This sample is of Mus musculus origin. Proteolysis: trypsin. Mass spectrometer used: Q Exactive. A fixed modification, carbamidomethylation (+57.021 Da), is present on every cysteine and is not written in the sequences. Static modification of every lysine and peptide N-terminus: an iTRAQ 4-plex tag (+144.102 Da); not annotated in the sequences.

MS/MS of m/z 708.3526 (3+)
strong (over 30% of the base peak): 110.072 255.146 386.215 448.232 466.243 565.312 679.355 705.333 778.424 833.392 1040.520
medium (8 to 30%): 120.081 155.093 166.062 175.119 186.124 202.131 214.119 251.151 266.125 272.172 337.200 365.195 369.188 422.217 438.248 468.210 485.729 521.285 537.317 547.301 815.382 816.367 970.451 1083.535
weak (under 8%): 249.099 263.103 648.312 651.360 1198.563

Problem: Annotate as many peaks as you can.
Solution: 175.119 -> y1, 272.172 -> y2, 386.215 -> y3, 648.312 -> y5, 705.333 -> y6, 833.392 -> y7, 970.451 -> y8, 485.729 -> y8++, 1083.535 -> y9, 1198.563 -> y10, 202.131 -> b1, 365.195 -> b2, 466.243 -> b3, 565.312 -> b4, 679.355 -> b5, 778.424 -> b6, 1040.520 -> b8, 255.146 -> y2-NH3, 369.188 -> y3-NH3, 815.382 -> y7-H2O, 816.367 -> y7-NH3, 448.232 -> b3-H2O, 547.301 -> b4-H2O, 337.200 -> a2, 438.248 -> a3, 537.317 -> a4, 651.360 -> a5, 186.124 -> int(VN-CO), 214.119 -> int(VN), 251.151 -> int(IH), 263.103 -> int(FD), 266.125 -> int(HQ), 110.072 -> immonium H, 120.081 -> immonium F

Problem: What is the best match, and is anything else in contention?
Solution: GYTVNVFDIHQGFDNPR - 0.99

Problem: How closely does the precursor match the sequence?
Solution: We calculate m/z 708.3524, so the error is +0.3 ppm.

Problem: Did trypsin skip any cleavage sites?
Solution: Missed sites: 0.

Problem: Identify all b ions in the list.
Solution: b1, b2, b3, b4, b5, b6 and b8.

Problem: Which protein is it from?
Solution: Sterol-4-alpha-carboxylate 3-dehydrogenase, decarboxylating (Nsdhl, Q9R1J0), residues 50 to 66.